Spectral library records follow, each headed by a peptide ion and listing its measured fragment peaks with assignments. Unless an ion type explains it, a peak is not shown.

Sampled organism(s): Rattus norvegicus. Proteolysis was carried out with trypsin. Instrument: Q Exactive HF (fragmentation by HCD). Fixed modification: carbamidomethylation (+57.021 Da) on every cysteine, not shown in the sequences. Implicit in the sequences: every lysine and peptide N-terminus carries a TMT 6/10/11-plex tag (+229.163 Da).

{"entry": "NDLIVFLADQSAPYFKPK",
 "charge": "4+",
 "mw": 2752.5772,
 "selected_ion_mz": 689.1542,
 "mz": [1237.778, 1230.689, 1115.665, 1044.641, 931.546, 912.024, 855.489, 846.981, 819.969, 784.478, 765.453, 762.450, 753.946, 698.425, 685.411, 654.909, 619.390, 572.324, 570.865, 489.333, 473.329, 459.240, 447.224, 415.798, 376.276, 315.133, 300.156, 261.161, 247.146, 244.093, 233.166, 230.171, 216.098, 187.071, 136.076, 120.081, 101.071],
 "I": [9, 5, 4, 9, 49, 5, 21, 4, 21, 79, 7, 15, 11, 31, 58, 24, 100, 24, 6, 10, 39, 8, 4, 4, 26, 4, 5, 7, 4, 6, 6, 19, 4, 4, 9, 79, 6],
 "assignment": ["y6", "b9", "b8", "b7", "b6", "y12^2", "y11^2", "y11-NH3^2", "y10^2", "b5", "internal-PYFK", "y9^2", "y9-NH3^2", "y8^2", "b4", "y7^2", "y6^2", "b3", "y5^2", "y4^2", "y2", "b2", "internal-FLAD", "y3^2", "y1", "internal-ADQ", "internal-LAD", "internal-FL", "internal-VF", "internal-DQ", "internal-FL-CO", "intact tag", "internal-QS", "internal-AD", "imm. Y", "imm. F", "imm. Q"]}
Probability: 99%

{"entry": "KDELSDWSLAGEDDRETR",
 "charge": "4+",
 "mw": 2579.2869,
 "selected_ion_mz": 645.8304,
 "mz": [1031.434, 1010.501, 960.411, 952.994, 939.930, 875.406, 802.729, 802.433, 769.050, 766.924, 757.918, 717.836, 710.383, 701.375, 666.868, 641.577, 641.323, 573.826, 472.795, 416.252, 396.185, 351.732, 338.673, 281.159, 276.167, 230.170, 226.119, 175.119, 159.092],
 "I": [12, 15, 18, 29, 17, 14, 11, 14, 37, 15, 9, 40, 45, 34, 15, 20, 18, 65, 9, 27, 18, 54, 100, 62, 88, 63, 18, 38, 12],
 "assignment": ["y9-NH3", "b14^2", "y8-NH3", "b13^2", "y16^2", "y15^2", "b17^3", "b10^2", "b16^3", "b9^2", "b9-H2O^2", "y12^2", "b8^2", "b8-H2O^2", "b7^2", "precursor-NH3^4", "precursor-H2O^4", "b6^2", "b4^2", "b3^2", "y6^2", "b2^2", "y5^2", "y4^2", "y2", "intact tag", "y5^3", "y1", "imm. W"]}
Probability: 99%

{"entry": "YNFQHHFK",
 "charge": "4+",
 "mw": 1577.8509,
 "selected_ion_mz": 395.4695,
 "mz": [782.408, 660.404, 654.346, 626.349, 523.345, 507.277, 479.282, 454.753, 399.235, 393.233, 391.465, 391.213, 376.276, 365.239, 330.706, 275.125, 266.124, 247.131, 230.170, 136.076, 120.081, 110.072, 101.072],
 "I": [3, 19, 9, 4, 54, 46, 7, 15, 15, 44, 2, 3, 67, 13, 24, 9, 3, 4, 49, 5, 100, 70, 6],
 "assignment": ["b4", "y3", "b3", "a3", "y2", "b2", "a2", "y5-NH3^2", "y4^2", "b1", "precursor-NH3^4 13C", "precursor-NH3^4", "y1", "a1", "y3^2", "internal-HH", "internal-QH", "internal-HH-CO", "intact tag", "imm. Y", "imm. F", "imm. H", "imm. Q"]}
Probability: 99%